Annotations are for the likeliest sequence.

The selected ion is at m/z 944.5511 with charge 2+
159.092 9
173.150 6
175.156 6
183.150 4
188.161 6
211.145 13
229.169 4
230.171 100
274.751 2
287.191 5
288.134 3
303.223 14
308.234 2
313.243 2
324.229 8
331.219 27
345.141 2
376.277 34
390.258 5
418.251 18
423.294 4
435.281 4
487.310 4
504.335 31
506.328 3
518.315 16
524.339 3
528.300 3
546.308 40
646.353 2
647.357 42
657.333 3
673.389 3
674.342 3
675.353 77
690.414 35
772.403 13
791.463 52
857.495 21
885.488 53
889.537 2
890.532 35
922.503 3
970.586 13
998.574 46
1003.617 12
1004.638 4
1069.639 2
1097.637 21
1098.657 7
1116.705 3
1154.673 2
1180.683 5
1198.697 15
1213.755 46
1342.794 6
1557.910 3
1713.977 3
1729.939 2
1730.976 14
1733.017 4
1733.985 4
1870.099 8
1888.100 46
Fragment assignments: y1 +K(tmt) at 376.277, y2 +Q at 504.335, y3 +W at 690.414, y4 +T at 791.463, y5 +V at 890.532, y6 +I at 1003.617, y7 +L at 1116.705, y8 +P at 1213.755, y9 +E at 1342.794, b1 +(tmt)-T at 331.219, b2 +S at 418.251, b3 +Q at 546.308, b4 +E at 675.353, b5 +P at 772.403, b6 +L at 885.488, b7 +I at 998.574, b8 +V at 1097.637, b9 +T at 1198.697, y2-17 at 487.310, y3-17 at 673.389, b3-18 at 528.300, b9-18 at 1180.683, a1 at 303.223, a2 at 390.258, a3 at 518.315, a4 at 647.357, a6 at 857.495, a7 at 970.586, prec at 1888.100, int(PL-28) at 183.150, int(PL) at 211.145, int(TW) at 288.134, int(PLI) at 324.229, int(SQE) at 345.141, immonium W at 159.092, whole tag at 230.171
Top hit: (tmt)-TSQEPLIVTWQK(tmt)
Certainty: 99%
Molecular formula: C81[13C]8H144N18[15N]2O24; Mass error: +0.3 ppm; Matched intensity: 88%; Cleavages seen: 11 of 11; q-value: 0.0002; Organism: Mus musculus; Precursor neutral mass: 1887.088 Da

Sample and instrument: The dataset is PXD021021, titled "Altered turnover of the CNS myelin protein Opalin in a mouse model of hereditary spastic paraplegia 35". Sample species: Mus musculus. Conditions of this sample: material: brain myelin; mixed conditions: wild type and FA2H knockout at 6, 13 and 17 months. Protein cleavage by trypsin. For these measurements the instrument was LTQ Orbitrap Velos. The software merged each recognised isotope cluster into one peak at charge 1.